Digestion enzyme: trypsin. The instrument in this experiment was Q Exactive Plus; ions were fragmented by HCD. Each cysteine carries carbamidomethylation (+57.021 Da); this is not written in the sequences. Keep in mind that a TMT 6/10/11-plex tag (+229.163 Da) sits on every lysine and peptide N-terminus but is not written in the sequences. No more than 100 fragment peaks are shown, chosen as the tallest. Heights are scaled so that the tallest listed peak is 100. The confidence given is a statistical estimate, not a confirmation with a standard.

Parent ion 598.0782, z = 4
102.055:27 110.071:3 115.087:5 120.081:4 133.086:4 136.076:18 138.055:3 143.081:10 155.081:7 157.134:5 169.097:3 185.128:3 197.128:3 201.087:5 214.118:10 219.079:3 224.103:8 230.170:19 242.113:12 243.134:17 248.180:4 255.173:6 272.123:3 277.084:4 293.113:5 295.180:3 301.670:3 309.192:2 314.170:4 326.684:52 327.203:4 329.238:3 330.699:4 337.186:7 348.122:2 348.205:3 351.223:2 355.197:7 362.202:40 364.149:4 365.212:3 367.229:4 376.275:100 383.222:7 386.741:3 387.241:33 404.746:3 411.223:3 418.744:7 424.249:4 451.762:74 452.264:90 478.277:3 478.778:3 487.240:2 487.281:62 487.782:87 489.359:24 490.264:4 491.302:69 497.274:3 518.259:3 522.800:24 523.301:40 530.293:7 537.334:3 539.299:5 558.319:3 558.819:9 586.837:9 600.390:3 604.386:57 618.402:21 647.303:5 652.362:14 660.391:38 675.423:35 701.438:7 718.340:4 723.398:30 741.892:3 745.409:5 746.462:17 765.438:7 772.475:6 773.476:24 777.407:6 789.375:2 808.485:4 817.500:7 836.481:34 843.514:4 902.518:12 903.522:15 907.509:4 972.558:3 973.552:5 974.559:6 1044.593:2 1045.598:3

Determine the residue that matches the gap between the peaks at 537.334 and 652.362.
The peaks are 115.028 apart, matching aspartate (D) with residue mass 115.027.

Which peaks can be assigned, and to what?
102.055 immonium E | 110.071 immonium H | 136.076 immonium Y | 224.103 int(PGS-H2O) | 230.170 cleaved tag | 242.113 int(PGS) | 272.123 int(EAA) | 326.684 b4^2 | 348.122 int(AM(ox)E) | 351.223 y4-CH4SO^2 | 355.197 int(LPGS) | 362.202 b5^2 | 364.149 int(YEA) | 367.229 b1 | 376.275 y1 | 383.222 y4^2 | 418.744 b6^2 | 424.249 b2 | 489.359 y2 | 518.259 int(PGSLY) | 530.293 b9-H2O^2 | 537.334 b3 | 539.299 b9^2 | 586.837 b10-H2O^2 | 600.390 y3-H2O | 618.402 y3 | 647.303 int(PGSLYE) | 652.362 b4 | 701.438 y4-CH4SO | 723.398 b5 | 741.892 b12^2 | 765.438 y4 | 772.475 y5-CH4SO | 777.407 b13^2 | 808.485 a6 | 836.481 b6 | 843.514 y6-CH4SO | 907.509 y6 | 972.558 y7-CH4SO

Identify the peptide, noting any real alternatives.
HGIDALPGSLYEAAM(ox)ELK
Estimated probability: 99%